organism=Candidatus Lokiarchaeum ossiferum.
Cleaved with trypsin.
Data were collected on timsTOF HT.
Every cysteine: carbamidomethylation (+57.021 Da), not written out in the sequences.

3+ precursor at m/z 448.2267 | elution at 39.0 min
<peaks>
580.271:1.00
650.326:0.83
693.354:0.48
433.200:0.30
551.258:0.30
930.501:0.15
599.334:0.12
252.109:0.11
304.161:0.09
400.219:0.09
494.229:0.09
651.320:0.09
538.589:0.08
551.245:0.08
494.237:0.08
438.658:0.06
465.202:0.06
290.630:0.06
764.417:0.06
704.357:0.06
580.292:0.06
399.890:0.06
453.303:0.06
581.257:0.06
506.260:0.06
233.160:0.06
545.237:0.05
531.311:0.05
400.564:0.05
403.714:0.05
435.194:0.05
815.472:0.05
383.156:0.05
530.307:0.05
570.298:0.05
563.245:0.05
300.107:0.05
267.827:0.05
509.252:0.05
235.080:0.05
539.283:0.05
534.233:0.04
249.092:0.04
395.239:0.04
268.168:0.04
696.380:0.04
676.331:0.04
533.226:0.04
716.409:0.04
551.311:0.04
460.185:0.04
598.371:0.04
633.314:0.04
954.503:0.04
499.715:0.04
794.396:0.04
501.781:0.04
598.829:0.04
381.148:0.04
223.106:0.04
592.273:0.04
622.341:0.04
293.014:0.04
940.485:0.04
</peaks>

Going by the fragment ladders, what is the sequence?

A neutral mass of 1341.658 Da follows from the precursor at m/z 448.2267 with charge 3+.

The y ladder begins at 19.018 (water plus a proton) and is read from the C-terminus:
y2 304.161: +285.143 = possibly E + R, or V + W (order not shown)
y3 433.200: +129.039 = E
y4 580.271: +147.071 = F
y5 693.354: +113.083 = L/I
Difference between MH+ and the last y ion: 649.31 = a gap, not read here

b series | from N-terminus | start H+ (1.007):
b2 252.109: +251.102 = possibly H + N (order not shown)
b3 381.148: +129.039 = E
b4 494.237: +113.089 = L/I
b5 551.258: +57.021 = G
b6 650.326: +99.068 = V

Reading, N- to C-terminus: (251.102 Da)ELGVLFE(285.143 Da) (unresolved stretches are given as masses). Each L may be isoleucine.

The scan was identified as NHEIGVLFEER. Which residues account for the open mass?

251.102 = NH (calculated 251.102)
285.143 = ER (calculated 285.144)
Its calculated mass is 1341.668 Da, and the precursor gives 1341.658.

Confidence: very high
Fragment annotation:
235.080	b_2-NH3
252.109	b_2
304.161	y_2
381.148	b_3
433.200	y_3
494.237	b_4
534.233	b_5-NH3
551.258	b_5
563.245	y_4-NH3
580.271	y_4
650.326	b_6
676.331	y_5-NH3
693.354	y_5